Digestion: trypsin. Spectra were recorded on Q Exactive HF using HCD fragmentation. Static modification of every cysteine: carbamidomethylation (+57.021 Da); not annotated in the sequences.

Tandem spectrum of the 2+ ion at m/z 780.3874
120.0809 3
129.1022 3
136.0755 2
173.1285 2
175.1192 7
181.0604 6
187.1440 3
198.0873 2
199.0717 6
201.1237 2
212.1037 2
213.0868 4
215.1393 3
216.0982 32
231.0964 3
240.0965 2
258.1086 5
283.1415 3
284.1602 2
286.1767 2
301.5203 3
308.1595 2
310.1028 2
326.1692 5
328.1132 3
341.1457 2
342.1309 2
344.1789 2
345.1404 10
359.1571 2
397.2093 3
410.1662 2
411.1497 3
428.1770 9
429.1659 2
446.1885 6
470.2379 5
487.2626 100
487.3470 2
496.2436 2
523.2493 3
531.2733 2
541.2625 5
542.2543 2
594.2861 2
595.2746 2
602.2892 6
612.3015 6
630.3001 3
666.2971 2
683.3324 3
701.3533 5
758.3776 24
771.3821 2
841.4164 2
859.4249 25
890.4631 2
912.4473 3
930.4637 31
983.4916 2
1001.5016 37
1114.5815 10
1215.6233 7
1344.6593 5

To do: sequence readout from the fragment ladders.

The neutral mass of the precursor (m/z 780.3874, 2+) is 1558.760 Da.

The y series goes from the C-terminus, and its starting value is water plus a proton (19.018):
y1 175.1192: +156.1014 = R
y(n) 487.2626: +312.1434 = residues not identified by this step
y(n) 602.2892: +115.0266 = D
y(n) 758.3776: +156.0884 = perhaps R, or G + V (order unknown)
y(n) 930.4637: +172.0861 = perhaps A + T (order unknown)
y(n) 1001.5016: +71.0379 = A
y(n) 1114.5815: +113.0799 = L/I
y(n) 1215.6233: +101.0418 = T
How far from the last y ion to MH+? 344.14 = residues not identified by this step

Take a proton (1.007) as the start and read the b series from the N-terminus:
b2 216.0982: +215.0909 = perhaps N + T, or Q + S (order unknown)
b3 345.1404: +129.0422 = E
b4 446.1885: +101.0481 = T
b(n) 701.3533: +255.1648 = perhaps R + V (order unknown)
b(n) 859.4249: +158.0716 = perhaps A + S, or G + T (order unknown)

Across the two ladders, b 701.3533 to the complement of y 930.4637: 71.04 = A
Across the two ladders, b 701.3533 to the complement of y 758.3776: 101.04 = T
Across the two ladders, b 859.4249 to the complement of y 758.3776: 57.03 = G
Across the two ladders, b 859.4249 to the complement of y 602.2892: 99.06 = V

That gives [215.0909 Da]ETLAATGVD[312.1434 Da]R; these steps do not settle the rest. Leu and Ile weigh the same, so both are written L.

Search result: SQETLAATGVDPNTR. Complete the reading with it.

SQ accounts for the 215.0909 gap (calc. 215.091).
PNT accounts for the 312.1434 gap (calc. 312.143).
Whole peptide: calculated 1558.759 Da, measured 1558.760.

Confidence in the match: 99%
Fragment ions: y4 487.2626, y10 1001.5016, b2 216.0982, y9 930.4637, b9 859.4249, y7 758.3776, y11 1114.5815, b3 345.1404, b4-H2O 428.1770, y12 1215.6233, y1 175.1192, y5 602.2892, b4 446.1885, b2-NH3 199.0717, b6-H2O 612.3015, int. ETL-H2O 326.1692, y4-NH3 470.2379, b5-H2O 541.2625, b7 701.3533, int. QE 258.1086, int. DP 213.0868, int. ET 231.0964, b3-NH3 328.1132, y9-H2O 912.4473, int. TL 215.1393, int. TL-CO 187.1440, b7-H2O 683.3324, b2-H2O 198.0873, y10-H2O 983.4916, int. TLA 286.1767, int. QET 359.1571, int. QET-H2O 341.1457, b4-NH3 429.1659, p-H2O++ 771.3821, int. QE-H2O 240.0965, int. ETL 344.1789, int. PN 212.1037